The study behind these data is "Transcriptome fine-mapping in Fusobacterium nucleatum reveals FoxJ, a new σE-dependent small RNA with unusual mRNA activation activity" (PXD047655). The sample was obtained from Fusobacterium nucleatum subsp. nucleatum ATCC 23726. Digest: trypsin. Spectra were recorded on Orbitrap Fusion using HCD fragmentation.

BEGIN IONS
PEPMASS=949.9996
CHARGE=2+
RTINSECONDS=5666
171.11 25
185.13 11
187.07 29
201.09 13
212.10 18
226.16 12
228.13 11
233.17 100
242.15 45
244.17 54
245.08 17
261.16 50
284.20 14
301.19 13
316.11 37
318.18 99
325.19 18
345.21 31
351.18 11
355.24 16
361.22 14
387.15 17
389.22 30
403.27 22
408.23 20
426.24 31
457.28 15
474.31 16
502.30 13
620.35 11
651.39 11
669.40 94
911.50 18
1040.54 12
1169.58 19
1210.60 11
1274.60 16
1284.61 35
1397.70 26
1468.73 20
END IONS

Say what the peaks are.
- y2+ +PK, 244.17
- y3+ +T, 345.21
- y6+ +PNL, 669.40
- y8+ +NQ, 911.50
- y9+ +E, 1040.54
- y10+ +E, 1169.58
- y11+ +D, 1284.61
- y12+ +L, 1397.70
- y13+ +A, 1468.73
- b2+ +FI, 261.16
- b3+ +G, 318.18
- b5+ +LA, 502.30
- y2-H2O+, 226.16
- y6-H2O+, 651.39
- a2+, 233.17
- a5+, 474.31
- internal IG, 171.11
- internal LA, 185.13
- internal PN, 212.10
- internal NL, 228.13
- internal GLA, 242.15
- internal DE, 245.08
- internal IGL, 284.20
- internal PNL, 325.19
- internal IGLA, 355.24
- internal PNLT, 426.24

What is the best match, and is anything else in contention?
FIGLALDEENQPNLTPK (almost certain)

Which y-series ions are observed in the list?
y2, y3, y6, y8, y9, y10, y11, y12 and y13.

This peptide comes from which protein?
Flavodoxin (HMPREF0397_0602, D5RBL7), residues 145 to 161.

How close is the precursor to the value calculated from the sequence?
Taking 949.9965 as the calculated m/z, the error equals +3.2 ppm.